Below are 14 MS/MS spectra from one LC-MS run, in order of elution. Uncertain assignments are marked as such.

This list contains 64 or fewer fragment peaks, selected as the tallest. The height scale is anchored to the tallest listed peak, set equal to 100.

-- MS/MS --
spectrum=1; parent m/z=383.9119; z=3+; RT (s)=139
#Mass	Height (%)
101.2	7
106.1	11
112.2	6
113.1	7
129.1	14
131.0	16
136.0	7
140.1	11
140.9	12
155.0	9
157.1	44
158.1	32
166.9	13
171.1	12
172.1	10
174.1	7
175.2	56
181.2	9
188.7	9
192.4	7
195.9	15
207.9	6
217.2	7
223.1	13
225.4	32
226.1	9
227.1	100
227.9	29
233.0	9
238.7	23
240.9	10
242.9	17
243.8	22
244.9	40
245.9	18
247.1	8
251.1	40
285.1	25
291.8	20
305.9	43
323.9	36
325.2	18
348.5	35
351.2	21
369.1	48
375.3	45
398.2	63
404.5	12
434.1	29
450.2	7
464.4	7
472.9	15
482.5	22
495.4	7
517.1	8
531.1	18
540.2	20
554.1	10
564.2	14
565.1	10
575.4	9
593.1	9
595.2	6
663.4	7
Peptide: no reliable match

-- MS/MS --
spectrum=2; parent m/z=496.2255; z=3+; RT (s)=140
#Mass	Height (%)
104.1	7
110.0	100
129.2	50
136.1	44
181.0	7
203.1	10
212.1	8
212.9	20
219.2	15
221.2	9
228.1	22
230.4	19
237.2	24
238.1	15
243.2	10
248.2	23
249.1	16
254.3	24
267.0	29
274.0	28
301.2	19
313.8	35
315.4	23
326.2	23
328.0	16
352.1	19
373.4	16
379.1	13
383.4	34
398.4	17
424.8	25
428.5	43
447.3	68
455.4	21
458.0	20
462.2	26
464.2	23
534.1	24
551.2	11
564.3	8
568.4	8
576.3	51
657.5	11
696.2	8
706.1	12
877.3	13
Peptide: unidentified

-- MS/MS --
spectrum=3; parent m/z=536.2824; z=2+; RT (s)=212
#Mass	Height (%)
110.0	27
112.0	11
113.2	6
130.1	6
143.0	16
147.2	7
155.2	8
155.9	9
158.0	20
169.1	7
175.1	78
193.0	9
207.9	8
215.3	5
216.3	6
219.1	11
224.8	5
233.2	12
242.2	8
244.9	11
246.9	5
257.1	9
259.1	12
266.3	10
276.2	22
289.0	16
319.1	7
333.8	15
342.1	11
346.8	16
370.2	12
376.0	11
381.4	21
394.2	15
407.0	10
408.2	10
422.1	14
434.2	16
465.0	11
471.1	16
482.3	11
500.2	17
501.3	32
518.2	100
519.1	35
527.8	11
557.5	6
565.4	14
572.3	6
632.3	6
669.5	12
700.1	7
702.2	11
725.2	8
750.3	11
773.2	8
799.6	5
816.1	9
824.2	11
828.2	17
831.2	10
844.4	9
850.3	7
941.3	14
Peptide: no confident match

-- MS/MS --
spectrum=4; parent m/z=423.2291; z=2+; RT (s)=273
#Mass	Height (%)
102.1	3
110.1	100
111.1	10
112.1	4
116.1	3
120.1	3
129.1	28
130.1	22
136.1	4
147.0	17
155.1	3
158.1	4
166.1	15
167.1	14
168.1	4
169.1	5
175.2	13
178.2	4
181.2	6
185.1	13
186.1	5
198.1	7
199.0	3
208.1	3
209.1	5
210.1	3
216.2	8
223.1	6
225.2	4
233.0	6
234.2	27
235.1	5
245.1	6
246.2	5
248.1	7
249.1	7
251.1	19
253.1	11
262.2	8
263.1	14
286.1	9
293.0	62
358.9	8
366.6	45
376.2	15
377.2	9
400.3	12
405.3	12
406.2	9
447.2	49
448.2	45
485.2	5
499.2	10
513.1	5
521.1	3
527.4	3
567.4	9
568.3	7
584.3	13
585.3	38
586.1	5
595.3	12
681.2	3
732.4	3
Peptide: unknown

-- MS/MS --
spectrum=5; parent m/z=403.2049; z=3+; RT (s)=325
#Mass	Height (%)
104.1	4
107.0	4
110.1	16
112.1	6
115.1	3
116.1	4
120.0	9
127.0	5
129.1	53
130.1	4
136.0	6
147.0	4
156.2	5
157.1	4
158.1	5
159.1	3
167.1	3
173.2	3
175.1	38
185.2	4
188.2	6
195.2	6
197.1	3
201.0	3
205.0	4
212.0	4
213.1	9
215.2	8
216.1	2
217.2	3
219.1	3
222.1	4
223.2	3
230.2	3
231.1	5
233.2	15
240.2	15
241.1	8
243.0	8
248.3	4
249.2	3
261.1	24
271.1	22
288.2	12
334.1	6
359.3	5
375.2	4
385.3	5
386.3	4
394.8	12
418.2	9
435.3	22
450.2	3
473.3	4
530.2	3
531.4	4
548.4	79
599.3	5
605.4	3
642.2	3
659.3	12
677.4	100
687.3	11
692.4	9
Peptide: not identified

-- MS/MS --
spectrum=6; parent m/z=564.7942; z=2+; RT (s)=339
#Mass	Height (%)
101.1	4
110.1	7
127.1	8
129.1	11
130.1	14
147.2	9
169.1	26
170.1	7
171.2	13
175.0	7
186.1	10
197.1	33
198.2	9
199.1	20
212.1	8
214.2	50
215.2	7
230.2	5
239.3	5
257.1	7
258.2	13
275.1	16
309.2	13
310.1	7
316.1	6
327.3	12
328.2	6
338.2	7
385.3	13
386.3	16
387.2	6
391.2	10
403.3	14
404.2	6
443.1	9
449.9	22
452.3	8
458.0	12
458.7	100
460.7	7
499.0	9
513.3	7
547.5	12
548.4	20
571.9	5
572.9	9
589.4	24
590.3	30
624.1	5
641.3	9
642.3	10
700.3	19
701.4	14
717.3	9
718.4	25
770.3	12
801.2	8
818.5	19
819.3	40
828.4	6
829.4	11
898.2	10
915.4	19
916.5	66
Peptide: VNPTQWQQK
Assignment confidence: firm
Elemental formula: C50H77N15O15; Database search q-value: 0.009; Stretches of unproven order: V1-N2
Explained peaks: 458.7: y7²⁺ | 214.2: b2 | 197.1: b2-NH3 | 589.4: y4 | 818.5: y6 | 915.4: y7 | 275.1: y2 | 130.1: y1-NH3 | 403.3: y3 | 258.2: y2-NH3 | 385.3: y3-H2O | 129.1: y1-H2O | 186.1: a2 | 147.2: y1 | 717.3: y5

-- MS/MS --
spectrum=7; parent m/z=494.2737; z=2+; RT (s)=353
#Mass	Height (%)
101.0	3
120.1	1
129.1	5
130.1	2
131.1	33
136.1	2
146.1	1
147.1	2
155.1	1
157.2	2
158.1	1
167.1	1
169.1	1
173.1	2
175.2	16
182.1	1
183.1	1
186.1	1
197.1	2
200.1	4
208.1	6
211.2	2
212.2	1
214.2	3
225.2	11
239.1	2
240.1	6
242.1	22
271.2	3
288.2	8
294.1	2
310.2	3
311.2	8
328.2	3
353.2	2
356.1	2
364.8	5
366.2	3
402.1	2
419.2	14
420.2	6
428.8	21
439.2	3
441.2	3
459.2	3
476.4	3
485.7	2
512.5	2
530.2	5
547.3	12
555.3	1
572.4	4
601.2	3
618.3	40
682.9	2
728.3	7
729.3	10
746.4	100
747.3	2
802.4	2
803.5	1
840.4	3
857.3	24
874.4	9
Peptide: LQQAQMLR
Assignment confidence: good
Other candidates: LQQAQLMR [speculative]
Elemental formula: C41H74N14O12S; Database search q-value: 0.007; Stretches of unproven order: none
Explained peaks (best match): 746.4: y6 | 618.3: y5 | 857.3: y7-NH3 | 242.1: b2 | 175.2: y1 | 419.2: y3 | 547.3: y4 | 225.2: b2-NH3 | 729.3: y6-NH3 | 874.4: y7 | 288.2: y2 | 728.3: y6-H2O | 530.2: y4-NH3 | 214.2: a2 | 271.2: y2-NH3 | 441.2: b4 | 157.2: y1-H2O | 747.3: y6 13C | 402.1: y3-NH3

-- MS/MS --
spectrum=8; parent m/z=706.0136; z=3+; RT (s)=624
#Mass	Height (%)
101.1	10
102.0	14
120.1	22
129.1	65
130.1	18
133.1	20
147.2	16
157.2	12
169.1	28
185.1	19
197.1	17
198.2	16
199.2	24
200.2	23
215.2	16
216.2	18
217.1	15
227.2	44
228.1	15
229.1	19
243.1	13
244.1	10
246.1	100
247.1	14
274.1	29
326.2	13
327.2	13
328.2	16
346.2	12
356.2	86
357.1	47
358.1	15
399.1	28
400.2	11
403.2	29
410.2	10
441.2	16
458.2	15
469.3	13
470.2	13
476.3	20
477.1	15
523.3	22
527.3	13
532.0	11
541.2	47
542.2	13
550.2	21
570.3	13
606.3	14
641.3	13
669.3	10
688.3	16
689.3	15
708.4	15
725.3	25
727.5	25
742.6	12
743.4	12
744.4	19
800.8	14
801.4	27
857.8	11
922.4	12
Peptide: no peptide assigned

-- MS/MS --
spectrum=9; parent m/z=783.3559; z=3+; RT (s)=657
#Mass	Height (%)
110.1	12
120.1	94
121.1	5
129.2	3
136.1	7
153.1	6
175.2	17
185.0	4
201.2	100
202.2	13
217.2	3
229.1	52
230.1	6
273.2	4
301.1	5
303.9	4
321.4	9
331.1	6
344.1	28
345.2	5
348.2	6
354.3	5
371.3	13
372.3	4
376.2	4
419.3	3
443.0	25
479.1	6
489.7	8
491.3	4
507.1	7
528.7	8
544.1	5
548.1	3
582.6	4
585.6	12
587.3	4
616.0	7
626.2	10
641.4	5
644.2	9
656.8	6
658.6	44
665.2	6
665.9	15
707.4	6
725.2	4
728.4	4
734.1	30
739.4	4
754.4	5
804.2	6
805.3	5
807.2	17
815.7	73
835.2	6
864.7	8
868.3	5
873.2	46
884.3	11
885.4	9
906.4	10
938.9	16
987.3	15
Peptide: DLFPMDYHC(+57.02)LGDNENRPVR
Assignment confidence: firm
Elemental formula: C100H150N30O32S2; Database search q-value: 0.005; Stretches of unproven order: D1-L2, H8-C9, G11-D12, N13-E14, N15-R16, P17-V18
Explained peaks: 201.2: a2 | 120.1: imm. F | 815.7: y13²⁺ | 229.1: b2 | 873.2: y14²⁺ | 658.6: y16³⁺ | 734.1: y12²⁺ | 443.0: y7²⁺ | 175.2: y1 | 987.3: y16²⁺ | 371.3: y3 | 585.6: y10²⁺ | 110.1: imm. H | 884.3: y7 | 626.2: y15³⁺ | 321.4: y5²⁺ | 528.7: y9²⁺ | 136.1: imm. Y | 348.2: a3 | 641.4: y5 | 354.3: y3-NH3 | 376.2: b3 | 372.3: y3 13C

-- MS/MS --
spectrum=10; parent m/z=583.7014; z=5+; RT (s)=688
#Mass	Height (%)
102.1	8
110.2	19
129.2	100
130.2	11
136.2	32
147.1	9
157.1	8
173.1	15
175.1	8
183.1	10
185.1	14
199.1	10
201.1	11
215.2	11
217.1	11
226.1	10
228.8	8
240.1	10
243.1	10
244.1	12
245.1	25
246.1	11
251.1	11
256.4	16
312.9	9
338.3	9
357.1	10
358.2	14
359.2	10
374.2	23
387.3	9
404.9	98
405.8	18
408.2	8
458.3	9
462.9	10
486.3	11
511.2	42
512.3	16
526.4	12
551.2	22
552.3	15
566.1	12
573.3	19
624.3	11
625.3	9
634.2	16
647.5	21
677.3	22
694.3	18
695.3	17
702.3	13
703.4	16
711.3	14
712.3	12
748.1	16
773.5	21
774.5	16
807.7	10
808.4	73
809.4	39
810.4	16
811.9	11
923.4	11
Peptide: no confident match

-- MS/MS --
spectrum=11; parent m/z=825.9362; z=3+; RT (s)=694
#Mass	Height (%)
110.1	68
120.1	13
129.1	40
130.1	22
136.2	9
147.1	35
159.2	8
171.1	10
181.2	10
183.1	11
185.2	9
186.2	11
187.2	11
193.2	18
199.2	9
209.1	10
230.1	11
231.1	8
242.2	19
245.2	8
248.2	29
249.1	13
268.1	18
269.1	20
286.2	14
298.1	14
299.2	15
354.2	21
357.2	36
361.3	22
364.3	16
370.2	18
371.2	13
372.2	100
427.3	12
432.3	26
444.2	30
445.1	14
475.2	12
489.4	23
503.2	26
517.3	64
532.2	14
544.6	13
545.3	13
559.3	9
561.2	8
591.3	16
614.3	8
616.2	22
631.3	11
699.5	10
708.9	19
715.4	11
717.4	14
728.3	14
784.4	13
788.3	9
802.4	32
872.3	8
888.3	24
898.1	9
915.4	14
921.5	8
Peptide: unidentified

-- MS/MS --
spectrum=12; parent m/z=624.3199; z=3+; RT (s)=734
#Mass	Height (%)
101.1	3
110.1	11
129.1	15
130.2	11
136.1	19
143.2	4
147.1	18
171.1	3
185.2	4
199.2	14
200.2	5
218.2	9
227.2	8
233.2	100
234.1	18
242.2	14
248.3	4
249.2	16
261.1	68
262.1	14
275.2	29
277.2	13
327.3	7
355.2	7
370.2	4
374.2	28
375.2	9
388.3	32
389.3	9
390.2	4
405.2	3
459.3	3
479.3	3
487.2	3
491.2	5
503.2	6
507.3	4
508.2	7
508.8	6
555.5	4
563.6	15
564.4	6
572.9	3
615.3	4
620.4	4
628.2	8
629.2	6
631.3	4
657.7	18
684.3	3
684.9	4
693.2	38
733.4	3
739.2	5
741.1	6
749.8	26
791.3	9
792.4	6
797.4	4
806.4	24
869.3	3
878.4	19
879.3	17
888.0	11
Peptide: unidentified

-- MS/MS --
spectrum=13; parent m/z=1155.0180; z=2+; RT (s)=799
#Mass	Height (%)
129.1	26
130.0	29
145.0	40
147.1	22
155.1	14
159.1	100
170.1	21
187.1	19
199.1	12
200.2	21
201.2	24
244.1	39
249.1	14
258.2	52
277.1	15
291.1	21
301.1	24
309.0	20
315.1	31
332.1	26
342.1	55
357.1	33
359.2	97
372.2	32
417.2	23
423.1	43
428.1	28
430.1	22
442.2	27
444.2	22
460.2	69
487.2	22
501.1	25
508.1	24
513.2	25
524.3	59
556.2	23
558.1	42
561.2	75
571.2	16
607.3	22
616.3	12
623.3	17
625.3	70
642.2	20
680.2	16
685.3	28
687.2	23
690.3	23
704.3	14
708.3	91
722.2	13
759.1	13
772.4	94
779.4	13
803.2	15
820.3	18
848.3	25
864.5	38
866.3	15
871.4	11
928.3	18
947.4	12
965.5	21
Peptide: none found

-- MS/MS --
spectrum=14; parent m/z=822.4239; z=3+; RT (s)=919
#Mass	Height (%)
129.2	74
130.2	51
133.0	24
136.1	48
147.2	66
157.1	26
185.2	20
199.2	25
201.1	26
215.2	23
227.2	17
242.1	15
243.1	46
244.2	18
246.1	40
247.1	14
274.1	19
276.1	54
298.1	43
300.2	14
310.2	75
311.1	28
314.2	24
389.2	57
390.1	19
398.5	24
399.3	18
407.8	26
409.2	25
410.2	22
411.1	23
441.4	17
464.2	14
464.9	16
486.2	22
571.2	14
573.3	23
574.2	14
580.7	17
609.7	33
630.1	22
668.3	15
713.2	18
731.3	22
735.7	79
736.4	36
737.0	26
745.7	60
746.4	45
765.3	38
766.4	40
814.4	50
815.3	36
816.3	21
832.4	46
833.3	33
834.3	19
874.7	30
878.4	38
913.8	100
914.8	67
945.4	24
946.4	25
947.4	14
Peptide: no peptide assigned

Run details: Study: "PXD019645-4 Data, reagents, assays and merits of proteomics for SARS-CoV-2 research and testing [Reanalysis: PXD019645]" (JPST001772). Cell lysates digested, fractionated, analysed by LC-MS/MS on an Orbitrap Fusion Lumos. The digesting enzyme was trypsin. MS instrument: Orbitrap Fusion Lumos. MS2 resolution: low (0.5 m/z tolerance).